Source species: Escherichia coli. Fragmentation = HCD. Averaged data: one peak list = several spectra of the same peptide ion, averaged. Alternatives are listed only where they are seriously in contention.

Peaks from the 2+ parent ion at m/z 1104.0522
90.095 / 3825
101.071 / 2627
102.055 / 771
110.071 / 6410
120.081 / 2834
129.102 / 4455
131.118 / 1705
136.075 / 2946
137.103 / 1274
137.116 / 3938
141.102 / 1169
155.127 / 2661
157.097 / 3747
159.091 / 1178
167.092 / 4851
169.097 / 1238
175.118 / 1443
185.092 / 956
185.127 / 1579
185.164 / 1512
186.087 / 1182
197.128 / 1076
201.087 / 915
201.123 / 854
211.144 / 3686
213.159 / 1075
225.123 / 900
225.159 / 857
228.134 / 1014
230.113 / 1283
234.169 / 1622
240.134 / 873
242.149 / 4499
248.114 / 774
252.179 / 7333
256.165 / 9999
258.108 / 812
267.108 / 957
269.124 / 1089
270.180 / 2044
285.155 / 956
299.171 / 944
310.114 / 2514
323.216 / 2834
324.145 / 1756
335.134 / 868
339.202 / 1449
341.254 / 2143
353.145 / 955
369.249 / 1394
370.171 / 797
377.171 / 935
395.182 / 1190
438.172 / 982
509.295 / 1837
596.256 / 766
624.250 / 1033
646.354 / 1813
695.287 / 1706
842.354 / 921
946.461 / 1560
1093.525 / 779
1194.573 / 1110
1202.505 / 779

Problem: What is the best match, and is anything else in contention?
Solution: VGVLQGTTQETFGNEHWAPK(+8.01) 99%

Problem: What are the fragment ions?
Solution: immonium Q = 101.071, immonium E = 102.055, immonium H = 110.071, immonium F = 120.081, a2 = 129.102, y1-H2O = 137.116, y1 = 155.127, b2 = 157.097, immonium W = 159.091, y2-H2O = 234.169, y2 = 252.179, b3 = 256.165, int GVL = 270.180, int LQG = 299.171, y3 = 323.216, a4 = 341.254, b4 = 369.249, int HWA = 395.182, int GNEH = 438.172, y4 = 509.295, y5 = 646.354, y8 = 946.461, y9 = 1093.525, y10 = 1194.573

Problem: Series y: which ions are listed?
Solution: y1, y2, y3, y4, y5, y8, y9 and y10.

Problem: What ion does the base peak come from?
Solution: The identity of the m/z 256.165 peak is b3: the first 3 residues (VGV), charge 1+.